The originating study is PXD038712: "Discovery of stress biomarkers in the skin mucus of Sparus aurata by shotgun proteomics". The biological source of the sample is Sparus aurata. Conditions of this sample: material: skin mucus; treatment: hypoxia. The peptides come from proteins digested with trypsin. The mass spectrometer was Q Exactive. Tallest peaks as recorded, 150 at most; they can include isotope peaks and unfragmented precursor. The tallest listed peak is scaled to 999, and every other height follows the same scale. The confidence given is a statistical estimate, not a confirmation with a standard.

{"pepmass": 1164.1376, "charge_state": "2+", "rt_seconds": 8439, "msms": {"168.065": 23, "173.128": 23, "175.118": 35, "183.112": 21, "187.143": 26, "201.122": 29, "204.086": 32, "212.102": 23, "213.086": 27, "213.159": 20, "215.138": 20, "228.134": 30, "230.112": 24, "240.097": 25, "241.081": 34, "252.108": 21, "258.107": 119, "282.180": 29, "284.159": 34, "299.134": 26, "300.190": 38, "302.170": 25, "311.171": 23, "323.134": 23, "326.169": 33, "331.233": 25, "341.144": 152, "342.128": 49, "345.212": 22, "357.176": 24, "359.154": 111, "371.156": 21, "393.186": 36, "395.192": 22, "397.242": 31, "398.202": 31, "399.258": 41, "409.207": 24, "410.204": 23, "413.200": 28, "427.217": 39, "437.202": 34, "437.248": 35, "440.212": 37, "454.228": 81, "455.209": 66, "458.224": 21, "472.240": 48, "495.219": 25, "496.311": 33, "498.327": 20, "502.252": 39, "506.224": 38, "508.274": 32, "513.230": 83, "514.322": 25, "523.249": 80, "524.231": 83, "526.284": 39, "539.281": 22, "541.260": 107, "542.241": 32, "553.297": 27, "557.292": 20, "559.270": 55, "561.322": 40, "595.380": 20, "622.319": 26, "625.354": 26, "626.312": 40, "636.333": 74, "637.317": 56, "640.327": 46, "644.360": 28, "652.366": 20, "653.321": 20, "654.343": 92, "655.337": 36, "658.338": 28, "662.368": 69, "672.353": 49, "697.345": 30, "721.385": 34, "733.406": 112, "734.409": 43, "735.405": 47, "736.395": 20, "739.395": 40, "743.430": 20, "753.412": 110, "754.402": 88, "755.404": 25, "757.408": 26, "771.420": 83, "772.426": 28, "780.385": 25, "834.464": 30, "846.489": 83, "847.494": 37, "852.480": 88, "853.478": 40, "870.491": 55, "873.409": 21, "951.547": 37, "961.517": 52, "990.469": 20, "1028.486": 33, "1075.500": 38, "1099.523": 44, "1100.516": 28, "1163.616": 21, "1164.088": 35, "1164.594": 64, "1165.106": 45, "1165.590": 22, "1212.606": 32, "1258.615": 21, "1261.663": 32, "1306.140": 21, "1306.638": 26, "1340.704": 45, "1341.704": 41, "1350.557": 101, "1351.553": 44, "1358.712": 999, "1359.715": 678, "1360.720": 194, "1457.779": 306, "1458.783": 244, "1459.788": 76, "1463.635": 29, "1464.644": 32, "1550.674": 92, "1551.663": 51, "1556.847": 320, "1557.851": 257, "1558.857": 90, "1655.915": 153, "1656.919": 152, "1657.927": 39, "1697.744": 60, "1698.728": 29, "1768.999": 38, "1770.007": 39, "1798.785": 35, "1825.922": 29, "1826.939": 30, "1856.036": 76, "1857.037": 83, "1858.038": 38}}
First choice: QETISLVVVPSNVDIATTEALK, 99%
Mods: none | Formula: C102H175N25O36 | Calculated monoisotopic mass: 2326.2632 Da | Intensity explained: 70% | Cleavages seen: 15 of 21 | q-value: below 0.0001 | Neutral mass: 2326.261 Da | Stretches of unproven order: Q1-E2, S11-V13, T18-E19, A20-K22
Marked peaks: y3 (331.233), y5 (561.322), y6 (662.368), y7 (733.406), y8 (846.489), y9 (961.517), y12 (1261.663), y13 (1358.712), y14 (1457.779), y15 (1556.847), y16 (1655.915), y17 (1768.999), y18 (1856.036), b2 (258.107), b3 (359.154), b4 (472.240), b5 (559.270), b6 (672.353), b7 (771.420), b8 (870.491), y6-H2O (644.360), y13-H2O (1340.704), b2-H2O (240.097), b2-NH3 (241.081), b3-H2O (341.144), b3-NH3 (342.128), b4-H2O (454.228), b4-NH3 (455.209), b5-H2O (541.260), b5-NH3 (542.241), b6-H2O (654.343), b7-H2O (753.412), b7-NH3 (754.402), b8-H2O (852.480), b9-H2O (951.547), a2 (230.112), a7 (743.430), IS-CO internal (173.128), IS-H2O internal (183.112), TI-CO internal (187.143), IS internal (201.122), TI internal (215.138), SLV-H2O internal (282.180), VPS internal (284.159), PSN internal (299.134), SLV internal (300.190), TIS internal (302.170), VPSN internal (398.202), SLVV internal (399.258), PSNVD internal (513.230), PSNVDI internal (626.312), y7 isotope (734.409), b7-NH3 isotope (755.404), b7 isotope (772.426), y8 isotope (847.494), b8-H2O isotope (853.478), y13-H2O isotope (1341.704), y13 isotope (1359.715), y13 2nd isotope (1360.720), y14 isotope (1458.783), y14 2nd isotope (1459.788), y15 isotope (1557.851), y15 2nd isotope (1558.857), y16 isotope (1656.919), y16 2nd isotope (1657.927), y17 isotope (1770.007), y18 isotope (1857.037), y18 2nd isotope (1858.038)
Likely co-fragmented peptide: VLGPYTFSIC[Carbamidomethyl]DTTGYTDYVR, 2+, precursor 1164.54. Ions: y1 (175.118), b2 (213.159), y3 (437.248), y5 (653.321), y7 (873.409), y9 (1075.500), y11 (1350.557), y12 (1463.635), y13 (1550.674), y14 (1697.744), y15 (1798.785)